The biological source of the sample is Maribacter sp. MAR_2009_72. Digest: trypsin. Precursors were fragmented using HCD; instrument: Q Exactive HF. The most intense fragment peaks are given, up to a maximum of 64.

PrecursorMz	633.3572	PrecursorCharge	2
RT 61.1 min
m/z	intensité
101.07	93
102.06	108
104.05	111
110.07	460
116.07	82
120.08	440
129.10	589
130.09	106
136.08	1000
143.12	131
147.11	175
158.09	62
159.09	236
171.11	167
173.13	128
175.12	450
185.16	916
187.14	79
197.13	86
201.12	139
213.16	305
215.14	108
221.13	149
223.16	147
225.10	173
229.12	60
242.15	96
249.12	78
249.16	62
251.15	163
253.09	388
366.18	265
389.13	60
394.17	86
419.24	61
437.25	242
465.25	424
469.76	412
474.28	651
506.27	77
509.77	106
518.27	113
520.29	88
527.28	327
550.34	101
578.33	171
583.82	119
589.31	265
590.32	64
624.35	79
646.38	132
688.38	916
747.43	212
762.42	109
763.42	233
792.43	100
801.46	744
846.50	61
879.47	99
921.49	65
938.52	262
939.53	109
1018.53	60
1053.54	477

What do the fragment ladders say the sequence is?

Neutral precursor mass: 1264.700 Da, from m/z 633.3572 at charge 2+.

y ladder, starting at 19.018 for water plus a proton, read from the C-terminus:
y1 175.12: +156.10 = R
y3 474.28: +299.16 = a gap consistent with L/I + W
y4 589.31: +115.03 = D
y5 688.38: +99.07 = V
y6 801.46: +113.08 = L/I
y7 938.52: +137.06 = H
y8 1053.54: +115.02 = D
Interval from the last y ion to the full peptide (MH+): 212.17 = a gap consistent with L/I + V

Take a proton (1.007) as the start and read the b series from the N-terminus:
b2 213.16: +212.15 = a gap consistent with L/I + V
b4 465.25: +252.09 = a gap consistent with D + H
b5 578.33: +113.08 = L/I
b7 792.43: +214.10 = a gap consistent with D + V
Remainder from the last b ion to MH+ minus water: 455.27 = residues left unassigned

From these steps alone: [212.15]DHLVD[299.16]R. L stands for leucine or isoleucine, which have the same mass.

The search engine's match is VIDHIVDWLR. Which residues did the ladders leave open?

212.15 Da is VI, whose residues add up to 212.152.
299.16 Da is WL, whose residues add up to 299.163.
Its calculated mass is 1264.693 Da, and the precursor gives 1264.700.

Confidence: strong
Fragment ions:
185.16 → a2
688.38 → y5
801.46 → y6
474.28 → y3
1053.54 → y8
110.07 → imm(H)
175.12 → y1
465.25 → b4
469.76 → y7^2
253.09 → internal-DH
527.28 → y8^2
213.16 → b2
589.31 → y4
366.18 → internal-IDH
938.52 → y7
437.25 → a4
159.09 → imm(W)
225.10 → internal-DH-CO
578.33 → b5
251.15 → internal-HI
223.16 → internal-HI-CO
201.12 → internal-ID-CO
583.82 → y9^2
518.27 → y8-H2O^2
550.34 → a5
792.43 → b7
624.35 → precursor-H2O^2
921.49 → y7-NH3
158.09 → y1-NH3
229.12 → internal-ID